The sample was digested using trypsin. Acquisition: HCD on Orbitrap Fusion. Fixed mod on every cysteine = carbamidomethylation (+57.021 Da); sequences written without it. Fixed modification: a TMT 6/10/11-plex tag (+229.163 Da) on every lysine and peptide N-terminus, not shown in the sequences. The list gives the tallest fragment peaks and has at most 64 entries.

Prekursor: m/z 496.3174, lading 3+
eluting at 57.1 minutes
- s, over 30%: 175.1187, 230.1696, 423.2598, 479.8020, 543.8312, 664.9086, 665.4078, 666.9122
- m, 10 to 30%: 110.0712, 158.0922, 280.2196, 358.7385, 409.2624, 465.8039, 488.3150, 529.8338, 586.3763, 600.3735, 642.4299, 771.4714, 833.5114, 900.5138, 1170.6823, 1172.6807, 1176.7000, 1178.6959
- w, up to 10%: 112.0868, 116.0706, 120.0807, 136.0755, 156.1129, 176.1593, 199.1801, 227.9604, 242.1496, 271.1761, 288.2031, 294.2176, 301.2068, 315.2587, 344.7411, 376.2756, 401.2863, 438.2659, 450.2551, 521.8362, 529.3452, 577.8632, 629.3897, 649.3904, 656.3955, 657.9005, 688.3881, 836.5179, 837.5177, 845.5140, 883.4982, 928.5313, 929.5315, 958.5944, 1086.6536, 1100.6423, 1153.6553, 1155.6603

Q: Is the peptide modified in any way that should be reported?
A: No, none to report.

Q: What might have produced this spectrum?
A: KEEIQLIR
Posterior probability: 99%

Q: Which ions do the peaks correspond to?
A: 112.0868 -> immonium R-NH3, 158.0922 -> y1-NH3, 175.1187 -> y1, 230.1696 -> cleaved tag, 242.1496 -> int. IQ, 271.1761 -> y2-NH3, 288.2031 -> y2, 294.2176 -> b1++, 358.7385 -> b2++, 401.2863 -> y3, 423.2598 -> b3++, 479.8020 -> b4++, 529.3452 -> y4, 543.8312 -> b5++, 600.3735 -> b6++, 642.4299 -> y5, 771.4714 -> y6, 845.5140 -> b3, 900.5138 -> y7, 958.5944 -> b4, 1086.6536 -> b5

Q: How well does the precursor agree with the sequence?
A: A theoretical m/z of 496.3168 puts the error at +1.3 ppm.

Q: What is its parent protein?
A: Multifunctional protein r (r, P05990), residues 1633 to 1640 (not unique: other genes encoding it, 1).